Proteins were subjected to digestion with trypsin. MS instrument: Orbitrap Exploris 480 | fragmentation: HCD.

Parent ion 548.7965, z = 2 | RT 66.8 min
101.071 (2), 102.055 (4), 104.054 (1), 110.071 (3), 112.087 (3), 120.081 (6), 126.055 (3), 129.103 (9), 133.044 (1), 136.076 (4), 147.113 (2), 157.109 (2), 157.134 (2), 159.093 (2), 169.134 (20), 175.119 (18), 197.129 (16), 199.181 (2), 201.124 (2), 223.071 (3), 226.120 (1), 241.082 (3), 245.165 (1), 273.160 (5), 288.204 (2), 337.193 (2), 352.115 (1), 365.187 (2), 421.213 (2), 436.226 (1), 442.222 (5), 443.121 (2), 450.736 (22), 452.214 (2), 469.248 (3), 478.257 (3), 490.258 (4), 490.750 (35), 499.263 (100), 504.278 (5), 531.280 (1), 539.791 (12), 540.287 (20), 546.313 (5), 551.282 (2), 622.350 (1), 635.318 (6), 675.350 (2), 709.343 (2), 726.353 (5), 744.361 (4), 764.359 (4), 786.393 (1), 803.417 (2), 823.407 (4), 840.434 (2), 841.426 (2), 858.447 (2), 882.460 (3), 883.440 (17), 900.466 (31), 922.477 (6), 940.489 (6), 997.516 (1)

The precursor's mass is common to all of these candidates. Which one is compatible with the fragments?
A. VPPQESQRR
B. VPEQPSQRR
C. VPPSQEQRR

Best fit: A
b and y ion matches: 11 for A, 9 for B and 8 for C.

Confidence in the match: 99%
Labelled peaks: 101.071 = immonium Q | 102.055 = immonium E | 112.087 = immonium R-NH3 | 157.109 = y1-H2O | 169.134 = a2 | 175.119 = y1 | 197.129 = b2 | 226.120 = internal-PQ | 442.222 = y7-NH3²⁺ | 450.736 = y7²⁺ | 452.214 = internal-PPQE | 490.258 = y8-H2O²⁺ | 490.750 = y8-NH3²⁺ | 499.263 = y8²⁺ | 539.791 = precursor-H2O²⁺ | 540.287 = precursor-NH3²⁺ | 546.313 = y4 | 551.282 = b5 | 675.350 = y5 | 726.353 = internal-PQESQR | 786.393 = y6-NH3 | 803.417 = y6 | 882.460 = y7-H2O | 883.440 = y7-NH3 | 900.466 = y7 | 922.477 = b8 | 997.516 = y8